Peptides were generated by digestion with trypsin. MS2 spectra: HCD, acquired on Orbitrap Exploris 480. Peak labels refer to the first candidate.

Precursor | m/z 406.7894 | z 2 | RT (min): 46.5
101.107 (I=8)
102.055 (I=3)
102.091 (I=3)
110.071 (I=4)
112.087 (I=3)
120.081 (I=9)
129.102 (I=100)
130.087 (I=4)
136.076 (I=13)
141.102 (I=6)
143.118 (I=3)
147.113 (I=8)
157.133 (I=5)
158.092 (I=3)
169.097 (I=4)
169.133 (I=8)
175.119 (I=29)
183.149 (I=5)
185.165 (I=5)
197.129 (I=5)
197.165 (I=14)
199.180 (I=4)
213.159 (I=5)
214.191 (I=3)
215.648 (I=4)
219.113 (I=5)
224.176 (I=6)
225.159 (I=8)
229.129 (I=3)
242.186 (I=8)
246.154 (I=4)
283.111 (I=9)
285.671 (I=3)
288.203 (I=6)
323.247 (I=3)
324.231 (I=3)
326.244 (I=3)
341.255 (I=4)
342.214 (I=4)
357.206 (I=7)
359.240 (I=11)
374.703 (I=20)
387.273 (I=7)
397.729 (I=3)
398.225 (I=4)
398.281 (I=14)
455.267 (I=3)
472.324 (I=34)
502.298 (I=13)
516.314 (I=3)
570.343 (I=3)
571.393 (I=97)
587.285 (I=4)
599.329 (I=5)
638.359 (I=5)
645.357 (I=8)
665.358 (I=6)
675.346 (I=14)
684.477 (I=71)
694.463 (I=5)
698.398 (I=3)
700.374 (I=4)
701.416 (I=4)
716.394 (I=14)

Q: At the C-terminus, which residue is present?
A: Arginine (R).

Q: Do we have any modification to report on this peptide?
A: No modifications to list.

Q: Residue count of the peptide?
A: 7 residues in total.

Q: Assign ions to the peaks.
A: 175.119 [y(1)] | 246.154 [y(2)] | 359.240 [y(3)] | 472.324 [y(4)] | 571.393 [y(5)] | 684.477 [y(6)] | 242.186 [b(2)] | 341.255 [b(3)] | 158.092 [y(1)-NH3] | 229.129 [y(2)-NH3] | 342.214 [y(3)-NH3] | 224.176 [b(2)-H2O] | 225.159 [b(2)-NH3] | 323.247 [b(3)-H2O] | 324.231 [b(3)-NH3] | 101.107 [a(1)] | 214.191 [a(2)] | 185.165 [int LV-CO] | 213.159 [int LV] | 326.244 [int LVI] | 112.087 [imm(R-NH3)]

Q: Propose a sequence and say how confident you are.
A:
- KLVILAR 99%

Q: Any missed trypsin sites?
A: Missed after K1; count 1.

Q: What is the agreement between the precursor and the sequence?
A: -0.1 ppm, based on a calculated m/z of 406.7895.

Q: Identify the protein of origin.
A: Aspartokinase/homoserine dehydrogenase (BT_2403, Q8A541, Bacteroides thetaiotaomicron), residues 679 to 685 (other genes whose proteins hold it: 14).

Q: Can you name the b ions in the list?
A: b2 and b3.